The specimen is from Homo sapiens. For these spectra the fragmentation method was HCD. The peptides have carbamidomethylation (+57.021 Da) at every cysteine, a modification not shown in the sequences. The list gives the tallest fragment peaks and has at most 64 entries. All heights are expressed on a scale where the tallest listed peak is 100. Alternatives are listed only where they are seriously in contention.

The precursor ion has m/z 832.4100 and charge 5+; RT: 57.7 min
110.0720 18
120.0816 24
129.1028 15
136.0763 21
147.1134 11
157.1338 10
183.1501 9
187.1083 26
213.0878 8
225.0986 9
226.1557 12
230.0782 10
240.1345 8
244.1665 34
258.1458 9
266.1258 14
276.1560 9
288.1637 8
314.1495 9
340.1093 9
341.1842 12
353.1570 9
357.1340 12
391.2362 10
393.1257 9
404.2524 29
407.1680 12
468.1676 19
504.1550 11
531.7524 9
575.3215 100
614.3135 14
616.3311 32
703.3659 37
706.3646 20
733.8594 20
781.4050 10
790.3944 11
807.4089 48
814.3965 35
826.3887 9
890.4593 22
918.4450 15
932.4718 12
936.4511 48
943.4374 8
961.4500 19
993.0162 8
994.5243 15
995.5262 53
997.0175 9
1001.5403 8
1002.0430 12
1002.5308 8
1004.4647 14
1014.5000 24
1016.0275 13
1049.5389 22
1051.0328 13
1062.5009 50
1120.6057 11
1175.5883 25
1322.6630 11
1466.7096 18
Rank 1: SYKWREEHRLSATQQSELRDVCDYAIETMPSFPK
Certainty: 0.60
Observed mass: 4157.014 Da
Peak assignments: y1+ (147.11); y2+ (244.17); y3+ (391.24); y5+ (575.32); y5++ (288.16); y6+ (706.36); y7+ (807.41); y8+ (936.45); y9+ (1049.54); y1-H2O+ (129.10); y2-H2O+ (226.16); y8-H2O+ (918.45); b5-H2O+ (703.37); b7-H2O+ (961.45); Imm-H (110.07); Imm-F (120.08); Imm-Y (136.08)